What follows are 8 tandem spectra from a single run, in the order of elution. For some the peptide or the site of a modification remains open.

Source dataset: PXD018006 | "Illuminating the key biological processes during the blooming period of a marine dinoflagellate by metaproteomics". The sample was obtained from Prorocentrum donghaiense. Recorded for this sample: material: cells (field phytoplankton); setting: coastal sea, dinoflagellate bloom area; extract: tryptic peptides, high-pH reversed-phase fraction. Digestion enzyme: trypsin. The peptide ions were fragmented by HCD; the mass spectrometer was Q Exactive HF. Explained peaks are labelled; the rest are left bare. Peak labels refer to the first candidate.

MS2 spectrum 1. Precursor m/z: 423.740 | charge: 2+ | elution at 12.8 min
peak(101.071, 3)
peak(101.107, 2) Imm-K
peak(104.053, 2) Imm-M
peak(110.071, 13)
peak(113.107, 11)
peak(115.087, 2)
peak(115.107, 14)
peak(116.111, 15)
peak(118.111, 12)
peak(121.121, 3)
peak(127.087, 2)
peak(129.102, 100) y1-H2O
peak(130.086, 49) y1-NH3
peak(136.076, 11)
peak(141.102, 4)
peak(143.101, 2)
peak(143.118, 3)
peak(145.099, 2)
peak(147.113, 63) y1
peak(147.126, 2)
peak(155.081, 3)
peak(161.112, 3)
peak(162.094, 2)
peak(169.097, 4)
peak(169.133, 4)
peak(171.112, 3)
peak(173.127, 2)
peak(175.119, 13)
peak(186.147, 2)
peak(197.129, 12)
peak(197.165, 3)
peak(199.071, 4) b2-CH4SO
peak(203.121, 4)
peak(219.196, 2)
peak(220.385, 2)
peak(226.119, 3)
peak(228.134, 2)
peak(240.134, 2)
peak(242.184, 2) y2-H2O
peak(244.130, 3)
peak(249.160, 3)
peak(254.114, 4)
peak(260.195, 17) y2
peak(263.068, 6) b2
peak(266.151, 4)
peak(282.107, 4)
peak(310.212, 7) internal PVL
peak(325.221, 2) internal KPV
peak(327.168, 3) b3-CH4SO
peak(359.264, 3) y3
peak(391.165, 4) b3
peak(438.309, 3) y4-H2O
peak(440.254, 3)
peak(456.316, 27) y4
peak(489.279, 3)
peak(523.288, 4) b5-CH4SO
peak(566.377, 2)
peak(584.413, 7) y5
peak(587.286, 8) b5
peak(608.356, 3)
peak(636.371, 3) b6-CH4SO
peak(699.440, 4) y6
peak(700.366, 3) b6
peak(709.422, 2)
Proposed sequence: M[Oxidation]DKPVLK (0.98)
Formula: C37H67N9O11S | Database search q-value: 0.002

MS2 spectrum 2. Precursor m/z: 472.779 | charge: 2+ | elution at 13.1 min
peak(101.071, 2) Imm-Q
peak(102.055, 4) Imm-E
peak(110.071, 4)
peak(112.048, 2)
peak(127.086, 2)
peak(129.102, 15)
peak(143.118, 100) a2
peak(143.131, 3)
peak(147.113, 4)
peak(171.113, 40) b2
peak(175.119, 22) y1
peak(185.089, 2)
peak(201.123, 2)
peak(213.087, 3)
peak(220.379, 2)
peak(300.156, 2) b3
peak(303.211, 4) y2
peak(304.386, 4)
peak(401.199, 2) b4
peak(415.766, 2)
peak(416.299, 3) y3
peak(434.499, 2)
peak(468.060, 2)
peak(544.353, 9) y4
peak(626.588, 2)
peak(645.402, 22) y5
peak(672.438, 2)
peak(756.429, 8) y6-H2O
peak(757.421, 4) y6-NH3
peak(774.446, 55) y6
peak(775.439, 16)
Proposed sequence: AVETQLKR (0.95)
Formula: C40H73N13O13 | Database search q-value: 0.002

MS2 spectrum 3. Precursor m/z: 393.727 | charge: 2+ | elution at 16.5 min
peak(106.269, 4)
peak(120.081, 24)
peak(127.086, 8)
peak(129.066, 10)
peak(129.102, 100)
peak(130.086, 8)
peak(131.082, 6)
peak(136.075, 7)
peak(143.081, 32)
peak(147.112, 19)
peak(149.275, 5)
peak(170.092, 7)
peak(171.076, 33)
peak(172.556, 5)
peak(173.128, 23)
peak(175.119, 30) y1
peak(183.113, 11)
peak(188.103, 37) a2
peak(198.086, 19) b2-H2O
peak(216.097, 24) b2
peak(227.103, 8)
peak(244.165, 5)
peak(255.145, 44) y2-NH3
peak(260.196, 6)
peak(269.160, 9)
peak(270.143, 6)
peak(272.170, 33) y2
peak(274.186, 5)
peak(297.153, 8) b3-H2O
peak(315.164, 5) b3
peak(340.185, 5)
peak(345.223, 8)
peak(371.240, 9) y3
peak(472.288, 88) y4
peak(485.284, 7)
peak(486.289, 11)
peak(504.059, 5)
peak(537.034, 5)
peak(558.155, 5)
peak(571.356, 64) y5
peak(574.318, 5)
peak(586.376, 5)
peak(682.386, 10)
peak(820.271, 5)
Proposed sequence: NTVTVPR (0.85)
Formula: C33H59N11O11 | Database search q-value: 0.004

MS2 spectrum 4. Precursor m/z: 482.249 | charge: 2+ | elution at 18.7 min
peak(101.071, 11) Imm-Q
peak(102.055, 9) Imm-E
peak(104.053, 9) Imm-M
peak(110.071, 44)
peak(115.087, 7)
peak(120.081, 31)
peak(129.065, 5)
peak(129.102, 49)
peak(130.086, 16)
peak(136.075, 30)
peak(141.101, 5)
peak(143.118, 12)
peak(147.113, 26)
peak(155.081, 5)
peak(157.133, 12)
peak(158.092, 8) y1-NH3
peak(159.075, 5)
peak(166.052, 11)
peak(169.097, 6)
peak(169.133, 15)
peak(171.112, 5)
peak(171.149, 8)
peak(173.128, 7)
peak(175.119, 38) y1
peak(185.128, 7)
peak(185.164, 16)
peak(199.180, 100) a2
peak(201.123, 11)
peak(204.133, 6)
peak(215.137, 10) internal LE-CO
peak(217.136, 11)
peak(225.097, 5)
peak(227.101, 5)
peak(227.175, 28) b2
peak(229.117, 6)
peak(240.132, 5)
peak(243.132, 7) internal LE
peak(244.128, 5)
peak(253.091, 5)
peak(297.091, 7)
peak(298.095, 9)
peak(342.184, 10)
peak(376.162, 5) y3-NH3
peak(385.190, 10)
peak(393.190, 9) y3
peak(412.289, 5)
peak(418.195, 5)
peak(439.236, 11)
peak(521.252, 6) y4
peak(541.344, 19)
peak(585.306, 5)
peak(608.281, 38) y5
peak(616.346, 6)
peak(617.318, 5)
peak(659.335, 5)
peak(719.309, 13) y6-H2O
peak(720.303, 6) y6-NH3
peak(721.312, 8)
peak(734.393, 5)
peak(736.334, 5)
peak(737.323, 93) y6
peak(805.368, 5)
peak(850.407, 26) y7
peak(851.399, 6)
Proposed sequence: LLESQSMR (0.98)
Formula: C39H70N12O14S | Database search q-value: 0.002

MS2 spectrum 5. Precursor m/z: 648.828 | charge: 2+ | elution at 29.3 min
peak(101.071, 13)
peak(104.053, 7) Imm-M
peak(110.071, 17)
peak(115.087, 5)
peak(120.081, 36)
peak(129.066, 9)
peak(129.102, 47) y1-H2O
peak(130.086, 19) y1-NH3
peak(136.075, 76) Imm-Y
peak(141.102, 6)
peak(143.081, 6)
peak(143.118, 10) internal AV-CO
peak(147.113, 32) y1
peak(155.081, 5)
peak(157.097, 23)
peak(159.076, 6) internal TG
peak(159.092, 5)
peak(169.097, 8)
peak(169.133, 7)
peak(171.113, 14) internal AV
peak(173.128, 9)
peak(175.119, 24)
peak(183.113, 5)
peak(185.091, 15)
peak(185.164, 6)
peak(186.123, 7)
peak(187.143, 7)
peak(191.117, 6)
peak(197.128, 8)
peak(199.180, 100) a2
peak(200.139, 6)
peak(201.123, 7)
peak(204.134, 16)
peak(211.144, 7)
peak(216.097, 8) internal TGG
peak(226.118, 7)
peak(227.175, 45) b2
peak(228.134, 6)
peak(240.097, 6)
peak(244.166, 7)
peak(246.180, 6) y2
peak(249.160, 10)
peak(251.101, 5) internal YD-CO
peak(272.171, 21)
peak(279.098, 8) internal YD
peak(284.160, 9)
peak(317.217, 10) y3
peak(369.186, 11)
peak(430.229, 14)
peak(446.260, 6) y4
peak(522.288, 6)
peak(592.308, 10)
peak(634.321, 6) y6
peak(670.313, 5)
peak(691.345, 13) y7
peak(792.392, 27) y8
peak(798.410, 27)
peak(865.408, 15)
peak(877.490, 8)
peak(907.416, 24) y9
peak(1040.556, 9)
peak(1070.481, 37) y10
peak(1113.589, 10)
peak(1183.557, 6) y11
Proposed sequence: ILYDTGGMEAVK (0.99)
Formula: C57H93N13O19S | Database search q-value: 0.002

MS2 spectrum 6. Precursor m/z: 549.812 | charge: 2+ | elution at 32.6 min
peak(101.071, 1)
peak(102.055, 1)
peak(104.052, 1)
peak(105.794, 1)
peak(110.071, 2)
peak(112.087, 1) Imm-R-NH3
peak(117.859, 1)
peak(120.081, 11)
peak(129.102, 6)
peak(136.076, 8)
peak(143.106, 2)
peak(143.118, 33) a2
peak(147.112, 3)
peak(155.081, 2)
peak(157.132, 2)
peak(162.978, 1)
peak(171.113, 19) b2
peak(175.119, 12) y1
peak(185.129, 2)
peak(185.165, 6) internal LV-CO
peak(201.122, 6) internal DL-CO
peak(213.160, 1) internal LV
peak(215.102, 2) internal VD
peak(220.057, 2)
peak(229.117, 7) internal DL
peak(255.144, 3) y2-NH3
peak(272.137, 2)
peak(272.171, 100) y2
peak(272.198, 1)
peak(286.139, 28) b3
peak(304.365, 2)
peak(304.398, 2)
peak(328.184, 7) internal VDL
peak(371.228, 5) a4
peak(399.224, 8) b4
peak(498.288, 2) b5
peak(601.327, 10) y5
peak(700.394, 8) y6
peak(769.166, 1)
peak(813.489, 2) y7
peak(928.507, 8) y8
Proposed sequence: AVDLVLTDPR (0.90)
Formula: C48H83N13O16 | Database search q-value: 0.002

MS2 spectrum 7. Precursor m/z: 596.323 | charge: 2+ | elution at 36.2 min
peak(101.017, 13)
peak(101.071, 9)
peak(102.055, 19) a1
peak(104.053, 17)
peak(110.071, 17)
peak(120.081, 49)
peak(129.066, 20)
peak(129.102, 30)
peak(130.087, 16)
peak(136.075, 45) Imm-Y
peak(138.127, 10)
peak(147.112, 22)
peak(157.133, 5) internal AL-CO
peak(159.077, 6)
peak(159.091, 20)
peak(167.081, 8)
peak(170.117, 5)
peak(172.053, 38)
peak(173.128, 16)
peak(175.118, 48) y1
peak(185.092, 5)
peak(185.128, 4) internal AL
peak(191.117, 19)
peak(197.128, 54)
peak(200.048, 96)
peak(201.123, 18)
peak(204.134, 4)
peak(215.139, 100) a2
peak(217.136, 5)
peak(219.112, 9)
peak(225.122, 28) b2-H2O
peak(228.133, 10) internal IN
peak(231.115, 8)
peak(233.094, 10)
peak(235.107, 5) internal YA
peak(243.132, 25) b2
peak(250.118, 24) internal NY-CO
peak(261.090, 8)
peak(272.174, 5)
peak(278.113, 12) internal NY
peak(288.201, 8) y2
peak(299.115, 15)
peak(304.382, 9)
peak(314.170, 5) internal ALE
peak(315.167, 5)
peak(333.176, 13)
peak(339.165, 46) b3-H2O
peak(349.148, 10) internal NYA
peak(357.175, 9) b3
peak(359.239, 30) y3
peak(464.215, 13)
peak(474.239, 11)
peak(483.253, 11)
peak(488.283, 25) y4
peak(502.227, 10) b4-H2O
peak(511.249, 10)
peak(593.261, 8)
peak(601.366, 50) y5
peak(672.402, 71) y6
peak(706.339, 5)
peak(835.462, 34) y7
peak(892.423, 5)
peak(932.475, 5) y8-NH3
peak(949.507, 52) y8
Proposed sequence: EINYALEALR (0.99)
Formula: C53H86N14O17 | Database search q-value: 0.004

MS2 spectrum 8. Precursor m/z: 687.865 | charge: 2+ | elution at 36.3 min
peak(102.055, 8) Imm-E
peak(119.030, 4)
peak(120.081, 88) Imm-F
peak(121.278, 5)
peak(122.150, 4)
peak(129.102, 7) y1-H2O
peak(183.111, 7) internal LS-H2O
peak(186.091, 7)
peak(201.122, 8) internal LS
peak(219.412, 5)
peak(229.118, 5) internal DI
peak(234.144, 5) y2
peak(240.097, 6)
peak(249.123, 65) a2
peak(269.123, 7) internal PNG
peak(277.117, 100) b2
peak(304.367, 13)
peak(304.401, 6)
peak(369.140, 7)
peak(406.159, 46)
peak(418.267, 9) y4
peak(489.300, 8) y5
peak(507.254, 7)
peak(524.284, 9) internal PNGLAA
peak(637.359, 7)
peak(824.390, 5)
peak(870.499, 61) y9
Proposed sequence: FEDIPNGLAALSK (0.40); or FEDIPNGLAAISK (0.40)
Leucine and isoleucine cannot be told apart here.